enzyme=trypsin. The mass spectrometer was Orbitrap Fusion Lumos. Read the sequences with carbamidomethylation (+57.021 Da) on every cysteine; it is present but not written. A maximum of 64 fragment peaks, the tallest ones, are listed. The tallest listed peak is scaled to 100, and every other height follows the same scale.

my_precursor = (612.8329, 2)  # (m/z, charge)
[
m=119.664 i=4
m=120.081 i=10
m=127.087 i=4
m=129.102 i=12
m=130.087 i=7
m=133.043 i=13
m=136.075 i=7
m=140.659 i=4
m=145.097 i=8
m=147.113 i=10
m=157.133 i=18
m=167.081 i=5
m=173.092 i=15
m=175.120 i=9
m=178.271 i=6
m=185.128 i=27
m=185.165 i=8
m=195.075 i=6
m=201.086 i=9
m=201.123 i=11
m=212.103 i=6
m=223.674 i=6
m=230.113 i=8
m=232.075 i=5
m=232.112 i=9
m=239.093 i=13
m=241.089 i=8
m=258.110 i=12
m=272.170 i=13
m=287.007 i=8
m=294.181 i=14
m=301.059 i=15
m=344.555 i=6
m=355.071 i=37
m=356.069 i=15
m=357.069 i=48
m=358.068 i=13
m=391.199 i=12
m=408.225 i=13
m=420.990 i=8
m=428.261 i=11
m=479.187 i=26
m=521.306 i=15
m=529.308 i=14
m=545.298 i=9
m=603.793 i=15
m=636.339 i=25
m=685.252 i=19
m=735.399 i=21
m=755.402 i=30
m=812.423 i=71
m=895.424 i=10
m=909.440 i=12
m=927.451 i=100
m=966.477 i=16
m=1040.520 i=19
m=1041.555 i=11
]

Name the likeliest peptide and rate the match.
ALIDGPETGVPR (99%)

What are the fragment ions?
157.133 (a2); 175.120 (y1); 185.128 (b2); 272.170 (y2); 428.261 (y4); 529.308 (y5); 755.402 (y7); 812.423 (y8); 909.440 (y9-18); 927.451 (y9)